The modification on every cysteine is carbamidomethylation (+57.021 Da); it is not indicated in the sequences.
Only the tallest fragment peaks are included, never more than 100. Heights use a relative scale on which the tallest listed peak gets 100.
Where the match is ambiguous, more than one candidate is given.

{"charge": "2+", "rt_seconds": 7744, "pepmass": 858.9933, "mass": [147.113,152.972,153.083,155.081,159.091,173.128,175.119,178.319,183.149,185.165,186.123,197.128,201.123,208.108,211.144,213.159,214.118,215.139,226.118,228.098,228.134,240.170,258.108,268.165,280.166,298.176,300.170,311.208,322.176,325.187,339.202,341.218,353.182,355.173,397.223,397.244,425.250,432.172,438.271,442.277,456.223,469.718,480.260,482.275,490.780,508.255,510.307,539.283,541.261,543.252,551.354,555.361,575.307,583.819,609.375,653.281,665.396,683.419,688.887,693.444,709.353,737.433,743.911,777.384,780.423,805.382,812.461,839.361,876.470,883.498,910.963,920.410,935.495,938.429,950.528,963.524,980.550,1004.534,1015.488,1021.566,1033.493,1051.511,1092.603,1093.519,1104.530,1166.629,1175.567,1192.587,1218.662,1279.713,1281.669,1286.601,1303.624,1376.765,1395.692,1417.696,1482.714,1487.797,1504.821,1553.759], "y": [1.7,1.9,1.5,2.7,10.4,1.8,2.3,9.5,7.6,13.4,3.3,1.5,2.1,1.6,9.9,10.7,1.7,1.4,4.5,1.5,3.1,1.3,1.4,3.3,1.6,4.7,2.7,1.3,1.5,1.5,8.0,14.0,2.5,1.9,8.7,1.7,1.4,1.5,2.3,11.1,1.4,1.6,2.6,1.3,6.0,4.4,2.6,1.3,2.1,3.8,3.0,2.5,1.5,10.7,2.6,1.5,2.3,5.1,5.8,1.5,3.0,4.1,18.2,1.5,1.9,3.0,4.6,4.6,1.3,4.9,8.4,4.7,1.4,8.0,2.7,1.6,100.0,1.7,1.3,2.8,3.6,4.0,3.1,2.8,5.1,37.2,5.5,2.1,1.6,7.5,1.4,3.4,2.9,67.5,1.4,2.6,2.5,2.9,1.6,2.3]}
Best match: LVQPIWPAEQLPGLR, very high, 99%
Monoisotopic mass: 1715.9723 Da
Precursor mass error: -0.1 ppm
Cleavages seen: 11 of 14
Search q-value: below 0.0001
Residues the ladder does not order: L1-V2, P12-L14
Assignments: y1 (175.119), y4 (442.277), y5 (555.361), y6 (683.419), y7 (812.461), y8 (883.498), y9 (980.550), y9²⁺ (490.780), y10 (1166.629), y10²⁺ (583.819), y11 (1279.713), y12 (1376.765), y12²⁺ (688.887), y13 (1504.821), b2 (213.159), b3 (341.218), b4 (438.271), b5 (551.354), b6 (737.433), y4-NH3 (425.250), y9-NH3 (963.524), y10-NH3²⁺ (575.307), y13-NH3 (1487.797), y13-H2O²⁺ (743.911), a2 (185.165), PG internal (155.081), PI-CO internal (183.149), PI internal (211.144), QP internal (226.118), VQ internal (228.134), EQ internal (258.108), LPG internal (268.165), IW internal (300.170), VQP internal (325.187), QPI internal (339.202), PIW internal (397.223), PAEQL internal (539.283), imm(W) (159.091)
Probable second peptide in the scan: LSVPQVSYFADSLYK (2+), giving y1 (147.113), b2 (201.123), b4 (397.244), y9 (1093.519), y10 (1192.587), y12 (1417.696)

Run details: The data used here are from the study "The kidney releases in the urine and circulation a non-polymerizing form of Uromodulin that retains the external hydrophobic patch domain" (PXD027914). Sample conditions: organism: Homo sapiens; method: Orbitrap Fusion Lumos, trypsin digest, EThcD. The digest was prepared with trypsin. Dissociation method: HCD.